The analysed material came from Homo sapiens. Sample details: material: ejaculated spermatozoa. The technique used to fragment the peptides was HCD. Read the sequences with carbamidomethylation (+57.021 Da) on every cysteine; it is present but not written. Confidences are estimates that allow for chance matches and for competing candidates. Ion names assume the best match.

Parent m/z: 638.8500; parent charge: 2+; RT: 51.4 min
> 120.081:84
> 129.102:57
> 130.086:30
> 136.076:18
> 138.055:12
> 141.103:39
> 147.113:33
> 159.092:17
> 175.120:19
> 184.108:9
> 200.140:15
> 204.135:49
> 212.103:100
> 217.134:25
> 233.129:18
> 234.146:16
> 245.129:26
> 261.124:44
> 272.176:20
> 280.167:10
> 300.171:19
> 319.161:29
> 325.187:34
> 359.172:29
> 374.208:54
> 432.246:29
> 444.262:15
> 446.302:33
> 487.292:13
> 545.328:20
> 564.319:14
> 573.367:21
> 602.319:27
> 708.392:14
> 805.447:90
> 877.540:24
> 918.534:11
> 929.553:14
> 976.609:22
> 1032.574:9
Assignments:
212.103	internal PN
805.447	y7
120.081	imm. F
129.102	y1-H2O
374.208	internal LPY
204.135	y2
261.124	internal PY
325.187	internal PNL
147.113	y1
130.086	y1-NH3
319.161	y3
359.172	b3
432.246	y4
602.319	internal PYLLD
245.129	b2
217.134	a2
545.328	y5
136.076	imm. Y
233.129	internal PY-CO
708.392	y6
487.292	internal LPYL
918.534	y8
1032.574	y9
184.108	internal PN-CO
Peptide matches:
1. FPNLPYLLDGK - confident
Calculated monoisotopic mass: 1275.6863 Da; Protein's organism: Homo sapiens; Observed mass: 1275.685 Da; Order taken from the database: F1-P2